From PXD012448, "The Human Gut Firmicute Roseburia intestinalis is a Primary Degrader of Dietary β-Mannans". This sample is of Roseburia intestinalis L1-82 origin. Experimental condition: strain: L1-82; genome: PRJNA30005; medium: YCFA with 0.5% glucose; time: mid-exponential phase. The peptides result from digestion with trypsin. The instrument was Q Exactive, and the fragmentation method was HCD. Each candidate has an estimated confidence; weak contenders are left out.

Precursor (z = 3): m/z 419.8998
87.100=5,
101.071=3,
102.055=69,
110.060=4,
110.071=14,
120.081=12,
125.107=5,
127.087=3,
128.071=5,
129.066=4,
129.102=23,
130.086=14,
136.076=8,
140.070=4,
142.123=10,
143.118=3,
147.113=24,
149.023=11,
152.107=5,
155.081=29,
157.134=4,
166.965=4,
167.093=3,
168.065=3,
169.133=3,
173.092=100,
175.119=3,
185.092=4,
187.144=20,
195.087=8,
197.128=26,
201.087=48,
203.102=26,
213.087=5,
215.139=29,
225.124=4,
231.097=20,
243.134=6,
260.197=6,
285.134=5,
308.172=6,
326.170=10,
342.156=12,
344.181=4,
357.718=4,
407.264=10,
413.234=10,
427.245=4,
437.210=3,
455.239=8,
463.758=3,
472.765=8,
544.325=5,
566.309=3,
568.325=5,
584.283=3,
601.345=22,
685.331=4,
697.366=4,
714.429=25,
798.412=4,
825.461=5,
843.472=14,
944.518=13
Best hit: AELTELGHFLK (near certain, 99%)
Formula: C58H92N14O17; Mass error: +0.9 ppm; Intensity explained: 81%; Cleavages seen: 9 of 10; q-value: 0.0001; Protein: Pyruvate formate-lyase-activating enzyme (pflA, C7G8P0); Taxon: Roseburia intestinalis; Observed mass: 1256.678 Da; Order taken from the database: A1-E2
Annotation: 173.09 -> a(2), 102.06 -> E immonium, 201.09 -> b(2), 215.14 -> int. LT, 203.10 -> int. TE-CO, 197.13 -> int. LT-H2O, 714.43 -> y(6), 147.11 -> y(1), 129.10 -> y(1)-H2O, 601.35 -> y(5), 187.14 -> int. LT-CO, 231.10 -> int. TE, 843.47 -> y(7), 110.07 -> H immonium, 130.09 -> y(1)-NH3, 944.52 -> y(8), 342.16 -> int. GHF, 120.08 -> F immonium, 413.23 -> y(7)-H2O^2, 326.17 -> int. ELT-H2O, 407.26 -> y(3), 455.24 -> int. LGHF, 195.09 -> int. GH, 472.77 -> y(8)^2, 308.17 -> int. LGH, 260.20 -> y(2), 243.13 -> int. EL, 825.46 -> y(7)-H2O, 544.33 -> y(4), 285.13 -> int. HF, 213.09 -> int. TE-H2O, 225.12 -> int. EL-H2O, 344.18 -> int. ELT, 357.72 -> y(6)^2, 167.09 -> int. GH-CO, 463.76 -> y(8)-H2O^2